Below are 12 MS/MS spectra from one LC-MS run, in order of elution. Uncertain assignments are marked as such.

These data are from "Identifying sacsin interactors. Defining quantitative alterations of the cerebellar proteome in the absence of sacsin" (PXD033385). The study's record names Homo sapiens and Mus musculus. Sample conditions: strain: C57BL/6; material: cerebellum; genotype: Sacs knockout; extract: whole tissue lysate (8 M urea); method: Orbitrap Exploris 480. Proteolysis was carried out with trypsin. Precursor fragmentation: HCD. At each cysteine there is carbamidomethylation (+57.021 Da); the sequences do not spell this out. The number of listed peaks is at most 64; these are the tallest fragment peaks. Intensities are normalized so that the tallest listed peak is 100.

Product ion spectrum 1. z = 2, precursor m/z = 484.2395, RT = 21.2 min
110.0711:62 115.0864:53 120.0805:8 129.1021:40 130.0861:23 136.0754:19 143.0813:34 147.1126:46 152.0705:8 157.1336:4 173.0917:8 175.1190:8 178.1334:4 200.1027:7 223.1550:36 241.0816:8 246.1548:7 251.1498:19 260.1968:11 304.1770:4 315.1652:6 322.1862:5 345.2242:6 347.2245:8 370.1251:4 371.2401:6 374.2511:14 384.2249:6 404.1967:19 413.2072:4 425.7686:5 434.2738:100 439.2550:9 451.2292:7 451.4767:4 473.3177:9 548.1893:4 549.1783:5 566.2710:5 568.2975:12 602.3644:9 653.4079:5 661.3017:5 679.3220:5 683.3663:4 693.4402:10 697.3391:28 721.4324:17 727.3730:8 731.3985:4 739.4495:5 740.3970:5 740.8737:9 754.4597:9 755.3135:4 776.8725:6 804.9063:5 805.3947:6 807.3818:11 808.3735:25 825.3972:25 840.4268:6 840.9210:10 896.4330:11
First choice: no peptide assigned

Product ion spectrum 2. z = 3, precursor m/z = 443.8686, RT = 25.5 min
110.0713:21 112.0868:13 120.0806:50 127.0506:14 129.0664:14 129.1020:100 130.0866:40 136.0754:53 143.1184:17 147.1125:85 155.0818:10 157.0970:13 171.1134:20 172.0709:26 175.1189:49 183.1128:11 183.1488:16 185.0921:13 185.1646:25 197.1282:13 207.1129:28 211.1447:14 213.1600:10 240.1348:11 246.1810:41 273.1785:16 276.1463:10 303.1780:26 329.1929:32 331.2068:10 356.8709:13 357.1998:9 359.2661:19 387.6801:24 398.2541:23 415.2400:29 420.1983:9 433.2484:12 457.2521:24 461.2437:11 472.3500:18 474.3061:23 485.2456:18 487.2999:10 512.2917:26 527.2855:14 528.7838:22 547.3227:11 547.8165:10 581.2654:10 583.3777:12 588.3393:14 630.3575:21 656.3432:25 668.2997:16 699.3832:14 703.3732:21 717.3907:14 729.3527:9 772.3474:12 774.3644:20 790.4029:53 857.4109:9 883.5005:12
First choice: no reliable match

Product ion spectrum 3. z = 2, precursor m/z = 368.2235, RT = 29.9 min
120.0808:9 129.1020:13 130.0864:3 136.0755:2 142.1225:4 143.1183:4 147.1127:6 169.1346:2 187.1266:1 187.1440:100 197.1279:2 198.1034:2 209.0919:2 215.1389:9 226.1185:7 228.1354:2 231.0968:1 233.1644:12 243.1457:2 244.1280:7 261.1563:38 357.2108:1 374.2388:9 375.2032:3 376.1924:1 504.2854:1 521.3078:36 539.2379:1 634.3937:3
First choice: TIFGGIK
Confidence: possible
Competing matches: TLFGGLK [possible]
The I/L forms fit the peaks equally well.
Peak identities (top candidate): 120.08 -> Imm-F; 129.10 -> y1-H2O; 130.09 -> y1-NH3; 147.11 -> y1; 187.14 -> a2; 197.13 -> b2-H2O; 215.14 -> b2; 228.14 -> internal GGI; 261.16 -> y5++; 357.21 -> y4-NH3; 374.24 -> y4; 375.20 -> internal IFGG; 504.29 -> y5-NH3; 521.31 -> y5; 634.39 -> y6

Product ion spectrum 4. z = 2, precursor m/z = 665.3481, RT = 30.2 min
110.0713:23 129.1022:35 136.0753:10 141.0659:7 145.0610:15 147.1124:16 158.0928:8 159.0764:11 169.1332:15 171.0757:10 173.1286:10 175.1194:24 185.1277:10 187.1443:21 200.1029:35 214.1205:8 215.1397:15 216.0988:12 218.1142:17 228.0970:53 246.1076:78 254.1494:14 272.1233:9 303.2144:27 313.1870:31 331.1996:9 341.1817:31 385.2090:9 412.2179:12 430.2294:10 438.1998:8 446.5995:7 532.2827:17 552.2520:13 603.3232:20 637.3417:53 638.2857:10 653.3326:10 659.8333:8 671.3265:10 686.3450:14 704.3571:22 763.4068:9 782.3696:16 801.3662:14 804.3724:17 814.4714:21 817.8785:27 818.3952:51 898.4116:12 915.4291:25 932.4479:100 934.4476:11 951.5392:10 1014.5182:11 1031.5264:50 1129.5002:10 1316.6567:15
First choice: unknown

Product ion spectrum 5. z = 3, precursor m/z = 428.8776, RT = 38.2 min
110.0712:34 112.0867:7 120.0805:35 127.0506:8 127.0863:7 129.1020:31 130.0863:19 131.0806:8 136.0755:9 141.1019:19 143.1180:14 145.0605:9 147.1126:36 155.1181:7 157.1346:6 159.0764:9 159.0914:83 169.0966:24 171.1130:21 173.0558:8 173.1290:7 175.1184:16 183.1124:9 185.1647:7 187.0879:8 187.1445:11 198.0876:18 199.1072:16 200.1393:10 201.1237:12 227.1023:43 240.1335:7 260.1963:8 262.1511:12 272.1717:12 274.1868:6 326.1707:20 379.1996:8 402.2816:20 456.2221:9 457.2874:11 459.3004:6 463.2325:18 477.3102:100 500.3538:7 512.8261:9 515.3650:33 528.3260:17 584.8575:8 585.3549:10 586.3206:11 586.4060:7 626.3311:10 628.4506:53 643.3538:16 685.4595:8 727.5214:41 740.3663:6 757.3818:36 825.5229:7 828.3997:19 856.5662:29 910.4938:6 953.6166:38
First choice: none found
Some peaks fit a peptide that may have been co-isolated: LGSAPEVLLVRK, 3+, precursor 427.93. Ions: 147.11 -> y1; 171.11 -> b2; 402.28 -> y3; 515.37 -> y4; 628.45 -> y5; 727.52 -> y6; 856.57 -> y7; 953.62 -> y8

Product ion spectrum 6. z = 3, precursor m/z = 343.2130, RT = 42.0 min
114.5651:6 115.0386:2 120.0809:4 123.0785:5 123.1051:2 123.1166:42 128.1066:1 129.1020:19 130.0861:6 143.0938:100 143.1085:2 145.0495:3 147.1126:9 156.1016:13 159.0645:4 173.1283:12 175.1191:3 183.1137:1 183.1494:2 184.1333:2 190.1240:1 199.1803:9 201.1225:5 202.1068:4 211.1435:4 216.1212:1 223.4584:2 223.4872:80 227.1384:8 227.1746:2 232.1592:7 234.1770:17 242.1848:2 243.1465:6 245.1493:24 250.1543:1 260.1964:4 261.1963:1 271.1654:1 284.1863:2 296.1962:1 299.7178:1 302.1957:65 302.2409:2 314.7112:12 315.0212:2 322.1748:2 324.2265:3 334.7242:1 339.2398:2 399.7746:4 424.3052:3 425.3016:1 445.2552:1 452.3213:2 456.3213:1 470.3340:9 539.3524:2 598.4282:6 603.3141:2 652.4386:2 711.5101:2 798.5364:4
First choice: KGDTRLPLK
Confidence: possible
Competing matches: n/a
Peak identities: 129.10 -> y1-H2O; 130.09 -> y1-NH3; 147.11 -> y1; 242.18 -> y2-H2O; 260.20 -> y2; 339.24 -> y3-H2O; 452.32 -> y4-H2O; 470.33 -> y4

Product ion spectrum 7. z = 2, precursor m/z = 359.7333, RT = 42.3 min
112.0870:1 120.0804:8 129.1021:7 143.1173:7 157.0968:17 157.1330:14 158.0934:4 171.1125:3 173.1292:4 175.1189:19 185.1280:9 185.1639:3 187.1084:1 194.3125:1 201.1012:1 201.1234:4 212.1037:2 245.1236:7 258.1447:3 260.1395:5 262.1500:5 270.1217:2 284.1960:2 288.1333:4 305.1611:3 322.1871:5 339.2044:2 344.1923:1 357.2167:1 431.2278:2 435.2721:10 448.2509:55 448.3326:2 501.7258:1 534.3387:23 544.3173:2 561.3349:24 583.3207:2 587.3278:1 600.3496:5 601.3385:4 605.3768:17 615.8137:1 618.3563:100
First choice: unassigned

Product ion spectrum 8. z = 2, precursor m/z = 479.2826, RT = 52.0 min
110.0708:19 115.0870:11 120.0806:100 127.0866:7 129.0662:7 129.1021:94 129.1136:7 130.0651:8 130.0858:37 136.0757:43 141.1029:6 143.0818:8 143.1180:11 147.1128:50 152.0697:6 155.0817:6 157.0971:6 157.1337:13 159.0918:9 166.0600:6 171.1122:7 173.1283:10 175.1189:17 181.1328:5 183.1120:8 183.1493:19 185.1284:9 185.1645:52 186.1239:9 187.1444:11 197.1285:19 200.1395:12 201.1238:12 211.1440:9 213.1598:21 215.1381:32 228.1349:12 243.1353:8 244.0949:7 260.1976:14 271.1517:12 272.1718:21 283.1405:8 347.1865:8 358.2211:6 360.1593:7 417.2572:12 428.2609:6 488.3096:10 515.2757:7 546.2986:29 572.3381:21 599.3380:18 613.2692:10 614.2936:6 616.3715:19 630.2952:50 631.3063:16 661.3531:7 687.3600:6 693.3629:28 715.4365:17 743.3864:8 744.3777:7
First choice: ELVQDLLK
Confidence: likely
Competing matches: n/a
Peak identities: 129.10 -> y1-H2O; 130.09 -> y1-NH3; 147.11 -> y1; 215.14 -> a2; 243.14 -> b2; 260.20 -> y2; 358.22 -> y6++; 488.31 -> y4; 599.34 -> y5-NH3; 616.37 -> y5; 715.44 -> y6

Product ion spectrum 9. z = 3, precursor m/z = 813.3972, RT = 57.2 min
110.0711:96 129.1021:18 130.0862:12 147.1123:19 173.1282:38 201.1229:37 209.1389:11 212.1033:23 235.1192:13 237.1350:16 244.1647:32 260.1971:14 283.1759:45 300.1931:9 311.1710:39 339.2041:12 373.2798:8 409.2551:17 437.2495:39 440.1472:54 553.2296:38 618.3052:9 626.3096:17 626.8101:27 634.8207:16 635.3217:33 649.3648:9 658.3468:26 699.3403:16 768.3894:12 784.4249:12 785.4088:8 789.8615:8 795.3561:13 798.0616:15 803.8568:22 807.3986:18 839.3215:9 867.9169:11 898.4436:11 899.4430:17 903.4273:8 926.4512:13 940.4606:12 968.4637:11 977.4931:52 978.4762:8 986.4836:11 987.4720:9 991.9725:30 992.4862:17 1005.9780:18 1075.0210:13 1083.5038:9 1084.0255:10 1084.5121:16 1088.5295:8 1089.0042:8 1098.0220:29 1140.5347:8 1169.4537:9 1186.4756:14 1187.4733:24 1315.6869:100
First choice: unassigned

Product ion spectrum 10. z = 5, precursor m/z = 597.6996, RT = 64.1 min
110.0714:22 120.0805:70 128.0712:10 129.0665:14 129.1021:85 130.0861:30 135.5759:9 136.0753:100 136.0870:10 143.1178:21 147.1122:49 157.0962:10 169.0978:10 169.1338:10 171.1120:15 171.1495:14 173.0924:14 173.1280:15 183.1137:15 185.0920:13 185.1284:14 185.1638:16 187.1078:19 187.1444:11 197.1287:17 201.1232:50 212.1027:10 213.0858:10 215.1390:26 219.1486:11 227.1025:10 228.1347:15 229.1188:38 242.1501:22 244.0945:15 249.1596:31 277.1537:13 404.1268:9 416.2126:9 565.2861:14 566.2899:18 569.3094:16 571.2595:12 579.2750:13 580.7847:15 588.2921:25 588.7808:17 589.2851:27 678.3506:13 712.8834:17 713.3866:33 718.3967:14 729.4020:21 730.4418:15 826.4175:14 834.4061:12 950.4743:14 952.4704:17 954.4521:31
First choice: not identified

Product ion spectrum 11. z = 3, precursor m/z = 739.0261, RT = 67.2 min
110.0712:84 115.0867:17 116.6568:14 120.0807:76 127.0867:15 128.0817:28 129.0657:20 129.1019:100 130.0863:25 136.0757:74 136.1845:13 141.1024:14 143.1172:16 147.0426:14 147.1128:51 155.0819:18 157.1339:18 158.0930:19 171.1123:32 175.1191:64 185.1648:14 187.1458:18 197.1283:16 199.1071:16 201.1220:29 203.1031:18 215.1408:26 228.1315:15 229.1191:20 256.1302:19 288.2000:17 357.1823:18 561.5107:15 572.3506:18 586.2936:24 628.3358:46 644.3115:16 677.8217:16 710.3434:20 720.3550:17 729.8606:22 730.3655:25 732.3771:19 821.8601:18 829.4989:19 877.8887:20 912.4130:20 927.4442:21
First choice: no confident match

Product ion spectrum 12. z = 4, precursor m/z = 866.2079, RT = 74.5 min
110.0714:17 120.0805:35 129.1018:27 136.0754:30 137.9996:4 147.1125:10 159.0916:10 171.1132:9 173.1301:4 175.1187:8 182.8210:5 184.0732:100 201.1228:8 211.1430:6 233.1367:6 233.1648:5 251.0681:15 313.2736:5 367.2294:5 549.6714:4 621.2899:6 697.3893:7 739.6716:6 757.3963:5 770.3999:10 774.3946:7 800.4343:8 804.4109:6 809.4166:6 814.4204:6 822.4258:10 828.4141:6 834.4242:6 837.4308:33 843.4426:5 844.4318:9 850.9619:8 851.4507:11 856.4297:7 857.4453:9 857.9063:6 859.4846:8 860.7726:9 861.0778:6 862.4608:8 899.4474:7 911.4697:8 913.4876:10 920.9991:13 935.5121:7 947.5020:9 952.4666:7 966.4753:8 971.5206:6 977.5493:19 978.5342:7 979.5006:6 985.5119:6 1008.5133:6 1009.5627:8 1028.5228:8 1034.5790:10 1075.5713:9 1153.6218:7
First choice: no confident match